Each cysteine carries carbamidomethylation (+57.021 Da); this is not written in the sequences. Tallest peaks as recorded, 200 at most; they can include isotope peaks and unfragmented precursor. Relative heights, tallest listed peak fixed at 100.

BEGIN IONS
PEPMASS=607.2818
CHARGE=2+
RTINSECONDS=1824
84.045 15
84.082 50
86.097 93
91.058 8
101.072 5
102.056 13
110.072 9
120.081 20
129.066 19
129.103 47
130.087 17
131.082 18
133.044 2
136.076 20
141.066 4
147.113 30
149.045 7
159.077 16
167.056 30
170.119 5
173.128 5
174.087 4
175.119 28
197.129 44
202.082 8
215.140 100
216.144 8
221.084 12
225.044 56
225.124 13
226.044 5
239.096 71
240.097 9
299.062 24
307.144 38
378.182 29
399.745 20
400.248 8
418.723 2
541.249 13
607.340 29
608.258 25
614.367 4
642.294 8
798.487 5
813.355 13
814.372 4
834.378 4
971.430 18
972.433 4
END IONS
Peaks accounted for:
215.14  a2
86.10  immonium L/I
84.08  immonium K-17
129.10  y1-18
307.14  y2
147.11  y1
378.18  y3
136.08  immonium Y
131.08  internal-GT-28
971.43  y9
130.09  y1-17
159.08  internal-GT
84.05  immonium E-18
225.12  b2-18
102.06  a1
813.36  y7
541.25  y4
216.14  a2 isotope
642.29  y5
972.43  y9 isotope
141.07  internal-GT-18
133.04  immonium C(cam)
Best hit: EIGTGNTYACK (confidence 0.99)
Modifications: only the fixed ones
Chemical formula: C50H80N14O19S
Theoretical neutral mass: 1212.5445 Da
Precursor error: +3.8 ppm
Explained intensity: 55%
Observed mass: 1212.549 Da
Order not shown by the fragments: E1-I2, G3-T4, G5-N6

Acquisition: Organism: Arabidopsis thaliana. Recorded for this sample: strain: Col-0; material: roots; treatment: naphthyl acetic acid; dose: 5 µM; time: 3 days after treatment (17 days growth); medium: 0.3x Murashige and Skoog, 1% sucrose, liquid; extract: anti-GFP co-immunoprecipitation of crosslinked microsomes. Proteolysis: trypsin. For these measurements the instrument was Q Exactive.